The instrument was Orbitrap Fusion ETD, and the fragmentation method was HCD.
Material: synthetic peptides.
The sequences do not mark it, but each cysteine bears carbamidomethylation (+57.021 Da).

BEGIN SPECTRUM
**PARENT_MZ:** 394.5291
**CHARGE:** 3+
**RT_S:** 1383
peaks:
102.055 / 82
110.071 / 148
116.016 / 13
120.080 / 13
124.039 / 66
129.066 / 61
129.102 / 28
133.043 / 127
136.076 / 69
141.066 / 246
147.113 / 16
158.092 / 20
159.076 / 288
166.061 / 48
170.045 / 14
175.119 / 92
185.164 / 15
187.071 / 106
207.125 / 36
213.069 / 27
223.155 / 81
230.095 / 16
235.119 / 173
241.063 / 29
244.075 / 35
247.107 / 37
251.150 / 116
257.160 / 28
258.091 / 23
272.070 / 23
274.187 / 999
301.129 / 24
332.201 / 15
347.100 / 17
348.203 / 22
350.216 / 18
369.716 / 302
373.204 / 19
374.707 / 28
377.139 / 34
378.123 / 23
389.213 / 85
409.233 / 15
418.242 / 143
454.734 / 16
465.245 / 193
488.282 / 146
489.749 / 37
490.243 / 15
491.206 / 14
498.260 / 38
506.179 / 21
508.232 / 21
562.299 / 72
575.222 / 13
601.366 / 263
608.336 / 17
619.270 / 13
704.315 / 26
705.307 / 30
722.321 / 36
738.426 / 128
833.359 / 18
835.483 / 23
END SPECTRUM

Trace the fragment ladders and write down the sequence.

Charge 3+ and m/z 394.5291 put the neutral mass of the precursor at 1180.565 Da.

With water plus a proton (19.018) as the starting point, the y ladder from the C-terminus reads:
y1 175.119: +156.101 = R
y2 274.187: +99.068 = V
y3 389.213: +115.026 = D
y4 488.282: +99.069 = V
y5 601.366: +113.084 = L/I
y6 738.426: +137.060 = H
y7 835.483: +97.057 = P
Last y ion to whole peptide (MH+): 346.09 = unidentified residues

b fragments, read from the N-terminus, starting with one proton (1.007):
b? 187.071: +186.064 = a gap consistent with W, or A + D, or E + G
b? 347.100: +160.029 = C(+57.02)

Combined: <186.064>CPHLVDVR. These steps give only the mass of each gap. L = Leu or Ile.

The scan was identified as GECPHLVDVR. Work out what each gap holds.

186.064: GE, 186.064 by calculation
Calculated mass 1180.566 Da; observed 1180.565 Da.

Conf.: 99%
Ion assignments: 274.187 is y2; 369.716 is y6^2; 159.076 is a2; 601.366 is y5; 465.245 is internal HLVD; 235.119 is internal PH; 110.071 is immonium H; 488.282 is y4; 418.242 is y7^2; 738.426 is y6; 133.043 is immonium C(cam); 251.150 is internal HL; 187.071 is b2; 175.119 is y1; 389.213 is y3; 102.055 is immonium E; 223.155 is internal HL-28; 562.299 is internal PHLVD; 498.260 is y8^2; 489.749 is y8-17^2; 207.125 is internal PH-28; 257.160 is y2-17; 258.091 is internal CP; 835.483 is y7; 348.203 is internal PHL; 508.232 is internal CPHL; 158.092 is y1-17; 350.216 is internal HLV; 347.100 is b3; 230.095 is internal CP-28; 490.243 is y8-17^2 M+1; 409.233 is y7-18^2